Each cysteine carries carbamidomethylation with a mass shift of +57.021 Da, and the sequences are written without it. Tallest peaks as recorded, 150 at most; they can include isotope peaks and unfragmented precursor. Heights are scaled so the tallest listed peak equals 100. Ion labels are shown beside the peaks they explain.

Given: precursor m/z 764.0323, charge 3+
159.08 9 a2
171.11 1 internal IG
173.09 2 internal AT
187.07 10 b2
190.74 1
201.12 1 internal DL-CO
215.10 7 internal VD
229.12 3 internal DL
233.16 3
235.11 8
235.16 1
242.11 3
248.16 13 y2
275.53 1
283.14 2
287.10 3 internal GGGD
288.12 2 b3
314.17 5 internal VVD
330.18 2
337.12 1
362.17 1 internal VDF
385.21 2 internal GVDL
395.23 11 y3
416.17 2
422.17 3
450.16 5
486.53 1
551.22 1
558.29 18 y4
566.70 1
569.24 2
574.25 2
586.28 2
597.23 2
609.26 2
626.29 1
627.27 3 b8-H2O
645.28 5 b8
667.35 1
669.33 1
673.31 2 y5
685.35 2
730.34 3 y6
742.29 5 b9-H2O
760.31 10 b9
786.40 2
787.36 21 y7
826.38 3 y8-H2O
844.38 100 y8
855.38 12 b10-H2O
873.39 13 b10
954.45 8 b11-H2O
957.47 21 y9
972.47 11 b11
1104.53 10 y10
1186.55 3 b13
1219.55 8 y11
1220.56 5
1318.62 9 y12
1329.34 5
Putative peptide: DATGGSGVDLVVDFIGGGDYFTK (confident)
Modified residues: none
Monoisotopic mass: 2289.0801 Da
Explained intensity: 84%
Cleavages seen: 16 of 22
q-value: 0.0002
Neutral mass: 2289.075 Da

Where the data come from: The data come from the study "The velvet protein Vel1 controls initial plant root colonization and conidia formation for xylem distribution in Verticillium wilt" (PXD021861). The specimen is from Verticillium dahliae JR2. Conditions of this sample: strain: JR2; material: mycelium; medium: potato dextrose medium; time: 72 h growth; extract: GFP-Trap affinity pull-down. The protease used was trypsin. Acquisition was done on Q Exactive HF. Charge deconvolution was applied to those fragments whose charge was readable.